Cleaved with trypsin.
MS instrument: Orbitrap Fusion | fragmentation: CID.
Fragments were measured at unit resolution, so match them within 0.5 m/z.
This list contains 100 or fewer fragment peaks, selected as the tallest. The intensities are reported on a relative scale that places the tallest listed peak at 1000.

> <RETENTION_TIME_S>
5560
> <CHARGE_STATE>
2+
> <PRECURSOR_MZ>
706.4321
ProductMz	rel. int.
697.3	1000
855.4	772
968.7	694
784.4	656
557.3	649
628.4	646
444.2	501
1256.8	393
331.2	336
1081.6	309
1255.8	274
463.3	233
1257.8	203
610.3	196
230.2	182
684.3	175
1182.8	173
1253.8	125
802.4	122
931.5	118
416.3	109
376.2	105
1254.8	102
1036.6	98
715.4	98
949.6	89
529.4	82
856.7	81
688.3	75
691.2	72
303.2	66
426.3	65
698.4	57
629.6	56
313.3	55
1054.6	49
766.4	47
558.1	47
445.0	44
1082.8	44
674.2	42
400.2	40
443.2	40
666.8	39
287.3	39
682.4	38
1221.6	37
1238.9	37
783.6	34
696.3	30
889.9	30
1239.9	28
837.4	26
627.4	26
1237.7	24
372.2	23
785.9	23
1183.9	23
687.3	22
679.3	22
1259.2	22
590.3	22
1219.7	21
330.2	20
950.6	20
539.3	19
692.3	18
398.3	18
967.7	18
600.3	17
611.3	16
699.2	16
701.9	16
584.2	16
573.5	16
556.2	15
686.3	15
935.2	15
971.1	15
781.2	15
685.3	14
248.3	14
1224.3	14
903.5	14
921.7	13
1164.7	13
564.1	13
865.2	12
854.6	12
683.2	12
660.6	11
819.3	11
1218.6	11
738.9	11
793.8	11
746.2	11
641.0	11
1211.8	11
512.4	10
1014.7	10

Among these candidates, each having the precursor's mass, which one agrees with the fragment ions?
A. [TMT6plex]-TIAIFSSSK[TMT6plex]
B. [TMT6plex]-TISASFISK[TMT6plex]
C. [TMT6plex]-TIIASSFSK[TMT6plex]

Pick C, [TMT6plex]-TIIASSFSK[TMT6plex]. How many b and y ions match? 10 for A, 8 for B and 16 for C.

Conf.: almost certain, 99%
Peaks accounted for: 303.2 a1; 331.2 b1; 376.2 y1; 416.3 a2; 426.3 b2-18; 444.2 b2; 445.0 b2 isotope; 463.3 y2; 529.4 a3; 557.3 b3; 558.1 b3 isotope; 610.3 y3; 611.3 y3 isotope; 628.4 b4; 679.3 y4-18; 715.4 b5; 766.4 y5-18; 784.4 y5; 802.4 b6; 837.4 y6-18; 855.4 y6; 931.5 b7-18; 949.6 b7; 968.7 y7; 1036.6 b8; 1081.6 y8; 1082.8 y8 isotope